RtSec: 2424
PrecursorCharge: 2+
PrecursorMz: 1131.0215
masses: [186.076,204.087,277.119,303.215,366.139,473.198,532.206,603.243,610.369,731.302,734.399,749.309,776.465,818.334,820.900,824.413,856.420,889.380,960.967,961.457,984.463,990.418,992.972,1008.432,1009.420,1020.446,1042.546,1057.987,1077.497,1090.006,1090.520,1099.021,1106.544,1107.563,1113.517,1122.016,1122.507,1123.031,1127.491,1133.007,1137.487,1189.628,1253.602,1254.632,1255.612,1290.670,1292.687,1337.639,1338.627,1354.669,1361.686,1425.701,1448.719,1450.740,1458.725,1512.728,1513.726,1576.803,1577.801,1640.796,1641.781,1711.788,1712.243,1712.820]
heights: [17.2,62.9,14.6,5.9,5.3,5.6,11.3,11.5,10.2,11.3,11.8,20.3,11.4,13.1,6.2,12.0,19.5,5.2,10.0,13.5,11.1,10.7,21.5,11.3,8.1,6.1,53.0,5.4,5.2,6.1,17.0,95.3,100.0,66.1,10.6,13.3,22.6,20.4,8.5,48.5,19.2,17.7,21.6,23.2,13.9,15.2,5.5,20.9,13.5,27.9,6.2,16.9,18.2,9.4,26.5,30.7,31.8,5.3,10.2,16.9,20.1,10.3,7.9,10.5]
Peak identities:
1106.54: y9
1099.02: precursor-CH4SO++
1042.55: y9-CH4SO
1513.73: y13 M+1
1512.73: y13
1354.67: y11
1122.51: precursor-NH3++
1253.60: y10
992.97: y19++
1337.64: y11-NH3
749.31: b8
856.42: y16++
1137.49: b12-H2O
1425.70: y12
1640.80: y15
1290.67: y11-CH4SO
277.12: b2
1122.02: precursor-H2O++
818.33: b9-H2O
734.40: y6
603.24: b6-H2O
532.21: b5-H2O
1008.43: b11
731.30: b8-H2O
984.46: y19-NH3++
990.42: b11-H2O
960.97: y19-CH4SO++
820.90: y15++
303.22: y2
1576.80: y15-CH4SO
889.38: b10-H2O
Call: FETGDAGASATFPM(ox)QC(cam)SALRK
ID confidence: 0.95
Calculated monoisotopic mass: 2260.0253 Da
Precursor error: +1.4 ppm
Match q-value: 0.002
Observed mass: 2260.028 Da
Specificity: one end was not made by the enzyme
Residues the ladder does not order: F1-E2, T3-D5, G7-A8, P13-Q15, C16-L19, R20-K21

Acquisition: The sample analysed here came from Homo sapiens. Sample conditions: health: colorectal cancer. For digestion, trypsin was used. Instrument: Q Exactive; fragmentation: HCD.